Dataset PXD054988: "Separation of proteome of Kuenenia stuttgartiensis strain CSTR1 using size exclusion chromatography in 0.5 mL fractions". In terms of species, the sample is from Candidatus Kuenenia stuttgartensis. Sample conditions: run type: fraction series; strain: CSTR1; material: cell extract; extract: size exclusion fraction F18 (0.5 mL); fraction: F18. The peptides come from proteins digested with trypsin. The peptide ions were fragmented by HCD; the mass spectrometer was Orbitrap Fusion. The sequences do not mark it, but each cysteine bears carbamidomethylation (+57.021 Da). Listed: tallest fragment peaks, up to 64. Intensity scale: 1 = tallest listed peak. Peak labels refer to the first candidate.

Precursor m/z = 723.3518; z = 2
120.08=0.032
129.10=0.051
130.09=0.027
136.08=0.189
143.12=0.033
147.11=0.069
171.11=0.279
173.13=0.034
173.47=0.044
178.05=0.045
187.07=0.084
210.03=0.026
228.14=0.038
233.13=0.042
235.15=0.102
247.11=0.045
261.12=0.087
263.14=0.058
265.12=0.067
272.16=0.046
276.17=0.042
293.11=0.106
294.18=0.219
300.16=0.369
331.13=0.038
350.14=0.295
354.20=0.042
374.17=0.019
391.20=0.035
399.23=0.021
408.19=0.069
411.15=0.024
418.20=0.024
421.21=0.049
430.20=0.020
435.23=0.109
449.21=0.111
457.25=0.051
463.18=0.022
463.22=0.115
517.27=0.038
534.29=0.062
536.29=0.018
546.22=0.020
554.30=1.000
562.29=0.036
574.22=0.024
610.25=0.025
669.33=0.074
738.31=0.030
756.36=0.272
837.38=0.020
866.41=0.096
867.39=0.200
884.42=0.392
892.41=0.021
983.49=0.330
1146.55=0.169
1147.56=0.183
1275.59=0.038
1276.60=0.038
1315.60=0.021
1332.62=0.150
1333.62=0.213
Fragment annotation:
* 147.11 = y1
* 294.18 = y2
* 457.25 = y3
* 554.30 = y4
* 669.33 = y5
* 756.36 = y6
* 884.42 = y7
* 983.49 = y8
* 1146.55 = y9
* 1275.59 = y10
* 1332.62 = y11
* 171.11 = b2
* 300.16 = b3
* 463.22 = b4
* 562.29 = b5
* 892.41 = b8
* 129.10 = y1-H2O
* 130.09 = y1-NH3
* 276.17 = y2-H2O
* 536.29 = y4-H2O
* 866.41 = y7-H2O
* 867.39 = y7-NH3
* 143.12 = a2
* 272.16 = a3
* 435.23 = a4
* 534.29 = a5
* 187.07 = int. GE
* 228.14 = int. VQ
* 233.13 = int. PY-CO
* 235.15 = int. YV-CO
* 261.12 = int. PY
* 263.14 = int. YV
* 265.12 = int. EY-CO
* 293.11 = int. EY
* 331.13 = int. QSD
* 350.14 = int. GEY
* 391.20 = int. YVQ
* 408.19 = int. PYF
* 430.20 = int. VQSD
* 449.21 = int. GEYV
* 463.18 = int. SDPY
* 120.08 = imm(F)
* 136.08 = imm(Y)
* 1147.56 = y9 M+1
* 1276.60 = y10 M+1
* 1333.62 = y11 M+1
Interpretation: IGEYVQSDPYFK - 99%
Elemental formula: C68H96N14O21; Matched intensity: 92%; Bond coverage: 11 of 11; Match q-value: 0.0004; From protein: Lon protease (lon, Q1PXW3); Residues: 126-137; Taxon: Kuenenia stuttgartiensis